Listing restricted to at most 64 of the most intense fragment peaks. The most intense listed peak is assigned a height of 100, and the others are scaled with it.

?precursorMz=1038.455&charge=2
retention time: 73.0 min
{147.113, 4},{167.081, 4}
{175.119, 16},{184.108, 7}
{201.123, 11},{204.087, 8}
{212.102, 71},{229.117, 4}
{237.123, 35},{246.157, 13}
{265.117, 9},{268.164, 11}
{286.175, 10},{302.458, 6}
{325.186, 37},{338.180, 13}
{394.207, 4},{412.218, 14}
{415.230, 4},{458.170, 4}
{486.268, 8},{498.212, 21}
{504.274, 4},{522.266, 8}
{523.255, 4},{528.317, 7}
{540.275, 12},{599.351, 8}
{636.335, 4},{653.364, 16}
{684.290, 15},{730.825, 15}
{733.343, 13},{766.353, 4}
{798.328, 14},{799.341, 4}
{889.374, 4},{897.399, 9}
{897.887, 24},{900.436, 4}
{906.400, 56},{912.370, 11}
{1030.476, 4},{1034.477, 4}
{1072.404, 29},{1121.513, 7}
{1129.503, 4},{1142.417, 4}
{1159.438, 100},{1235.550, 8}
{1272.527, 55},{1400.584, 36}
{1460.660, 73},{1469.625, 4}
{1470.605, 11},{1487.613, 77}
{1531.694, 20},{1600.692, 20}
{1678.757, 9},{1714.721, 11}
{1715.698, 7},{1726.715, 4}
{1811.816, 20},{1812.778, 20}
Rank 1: TYPNLSQLSC[+57.0215]NNWC[+57.0215]YR
P(correct): 0.99
Modifications: carbamidomethylation on C10 and carbamidomethylation on C14
Formula: C89H130N26O28S2
Theoretical neutral mass: 2074.8989 Da
Bond coverage: 14 of 15
Order taken from the database: T1-Y2
Labelled peaks:
| m/z | ion |
|---|---|
| 175.12 | y1+ |
| 184.11 | PN-CO internal |
| 201.12 | LS internal |
| 212.10 | PN internal |
| 237.12 | a2+ |
| 265.12 | b2+ |
| 325.19 | PNL internal |
| 338.18 | y2+ |
| 412.22 | PNLS internal |
| 498.21 | y3+ |
| 540.28 | PNLSQ internal |
| 653.36 | PNLSQL internal |
| 684.29 | y4+ |
| 798.33 | y5+ |
| 897.40 | y14-H2O++ |
| 897.89 | y14-NH3++ |
| 900.44 | b8-NH3+ |
| 906.40 | y14++ |
| 912.37 | y6+ |
| 1072.40 | y7+ |
| 1142.42 | y8-NH3+ |
| 1159.44 | y8+ |
| 1272.53 | y9+ |
| 1400.58 | y10+ |
| 1487.61 | y11+ |
| 1600.69 | y12+ |
| 1714.72 | y13+ |

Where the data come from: Organism: Nasonia vitripennis. Protease: trypsin. Source instrument: Q Exactive HF.